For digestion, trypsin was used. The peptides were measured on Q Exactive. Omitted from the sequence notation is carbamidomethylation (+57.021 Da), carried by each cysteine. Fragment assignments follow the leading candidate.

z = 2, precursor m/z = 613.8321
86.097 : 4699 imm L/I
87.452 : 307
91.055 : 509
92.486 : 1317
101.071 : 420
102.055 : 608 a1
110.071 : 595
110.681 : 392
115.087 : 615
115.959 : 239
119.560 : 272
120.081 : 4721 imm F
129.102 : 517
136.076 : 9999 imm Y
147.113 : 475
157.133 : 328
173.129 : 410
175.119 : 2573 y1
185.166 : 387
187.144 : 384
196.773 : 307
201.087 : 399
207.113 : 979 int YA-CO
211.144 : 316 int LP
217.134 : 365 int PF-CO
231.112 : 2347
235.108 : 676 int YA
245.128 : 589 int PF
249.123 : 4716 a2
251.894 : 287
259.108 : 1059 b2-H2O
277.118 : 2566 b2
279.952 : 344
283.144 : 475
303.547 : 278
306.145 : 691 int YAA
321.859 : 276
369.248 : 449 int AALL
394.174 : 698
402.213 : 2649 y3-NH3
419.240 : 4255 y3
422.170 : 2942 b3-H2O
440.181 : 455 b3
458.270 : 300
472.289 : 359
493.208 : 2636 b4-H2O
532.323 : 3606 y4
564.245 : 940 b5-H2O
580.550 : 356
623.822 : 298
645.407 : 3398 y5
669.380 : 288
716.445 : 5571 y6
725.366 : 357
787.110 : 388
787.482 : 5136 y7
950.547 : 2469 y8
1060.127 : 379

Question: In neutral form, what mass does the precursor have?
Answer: 1225.650 Da [(m/z − 1.00728) × 2].

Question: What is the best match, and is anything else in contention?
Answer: EFYAALLPFR
Confidence: 0.99

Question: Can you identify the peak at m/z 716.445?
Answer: The signal at m/z 716.445 corresponds to y6, namely the last 6 residues (ALLPFR), charge 1+.

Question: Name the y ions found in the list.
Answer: y1, y3, y4, y5, y6, y7 and y8.